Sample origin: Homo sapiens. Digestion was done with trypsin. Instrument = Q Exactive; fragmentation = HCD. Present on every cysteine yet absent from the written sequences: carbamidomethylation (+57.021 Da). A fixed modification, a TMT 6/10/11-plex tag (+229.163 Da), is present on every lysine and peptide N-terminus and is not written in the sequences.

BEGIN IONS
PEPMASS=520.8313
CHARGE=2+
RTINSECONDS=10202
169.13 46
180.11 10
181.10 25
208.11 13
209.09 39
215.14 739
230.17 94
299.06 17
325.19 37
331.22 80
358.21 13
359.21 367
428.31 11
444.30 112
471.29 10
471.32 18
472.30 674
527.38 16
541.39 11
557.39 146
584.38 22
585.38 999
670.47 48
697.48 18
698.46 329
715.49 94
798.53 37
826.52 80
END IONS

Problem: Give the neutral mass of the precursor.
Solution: 1039.648 Da, calculated as (m/z − 1.00728) × 2.

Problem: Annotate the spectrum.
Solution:
585.38 b3
215.14 y2
472.30 b2
359.21 b1
698.46 b4
557.39 a3
444.30 a2
230.17 whole tag
331.22 a1
826.52 b5
670.47 a4
325.19 y3-H2O
798.53 a5

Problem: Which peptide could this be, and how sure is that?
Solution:
1) ELLLQPV | 0.95